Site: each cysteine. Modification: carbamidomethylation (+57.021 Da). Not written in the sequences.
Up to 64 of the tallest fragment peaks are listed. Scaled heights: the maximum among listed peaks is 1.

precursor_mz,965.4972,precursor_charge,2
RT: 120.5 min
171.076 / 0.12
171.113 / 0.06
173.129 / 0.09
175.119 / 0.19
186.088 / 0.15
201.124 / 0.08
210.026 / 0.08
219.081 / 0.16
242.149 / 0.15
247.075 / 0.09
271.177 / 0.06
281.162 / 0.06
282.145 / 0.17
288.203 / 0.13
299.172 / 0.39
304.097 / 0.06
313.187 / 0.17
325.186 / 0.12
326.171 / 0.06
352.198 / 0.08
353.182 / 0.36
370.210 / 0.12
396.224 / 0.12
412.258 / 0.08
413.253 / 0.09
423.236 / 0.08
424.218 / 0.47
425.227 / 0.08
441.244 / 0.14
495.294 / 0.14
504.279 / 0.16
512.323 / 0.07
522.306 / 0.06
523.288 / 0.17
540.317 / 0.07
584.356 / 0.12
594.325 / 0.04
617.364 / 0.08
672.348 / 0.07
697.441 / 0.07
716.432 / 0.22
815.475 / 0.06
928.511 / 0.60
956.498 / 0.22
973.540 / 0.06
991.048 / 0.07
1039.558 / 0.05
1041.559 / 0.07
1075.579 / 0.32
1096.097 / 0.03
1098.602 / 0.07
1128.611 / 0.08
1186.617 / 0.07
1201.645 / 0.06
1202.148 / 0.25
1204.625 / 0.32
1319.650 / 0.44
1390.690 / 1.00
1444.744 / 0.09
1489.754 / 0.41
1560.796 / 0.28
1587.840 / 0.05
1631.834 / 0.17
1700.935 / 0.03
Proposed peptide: QGLAAVADEFPDVISEIR
Chance of being right: 99%
Calculated monoisotopic mass: 1928.9844 Da | Backbone bonds with an ion: 14 of 17 | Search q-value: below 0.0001 | Neutral mass: 1928.980 Da
Annotated peaks: 175.12 -> y(1) | 288.20 -> y(2) | 504.28 -> y(4) | 617.36 -> y(5) | 716.43 -> y(6) | 928.51 -> y(8) | 1075.58 -> y(9) | 1204.63 -> y(10) | 1319.65 -> y(11) | 1390.69 -> y(12) | 1489.75 -> y(13) | 1560.80 -> y(14) | 1631.83 -> y(15) | 186.09 -> b(2) | 299.17 -> b(3) | 370.21 -> b(4) | 441.24 -> b(5) | 540.32 -> b(6) | 1186.62 -> y(10)-H2O | 281.16 -> b(3)-H2O | 282.15 -> b(3)-NH3 | 352.20 -> b(4)-H2O | 353.18 -> b(4)-NH3 | 423.24 -> b(5)-H2O | 424.22 -> b(5)-NH3 | 522.31 -> b(6)-H2O | 523.29 -> b(6)-NH3 | 594.33 -> b(7)-NH3 | 271.18 -> a(3) | 413.25 -> a(5) | 512.32 -> a(6) | 956.50 -> prec-H2O++ | 171.11 -> int(GL) | 173.13 -> int(IS-CO) | 201.12 -> int(IS) | 242.15 -> int(GLA) | 313.19 -> int(GLAA)

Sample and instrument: The proteins underwent trypsin digestion. The instrument in this experiment was Q Exactive.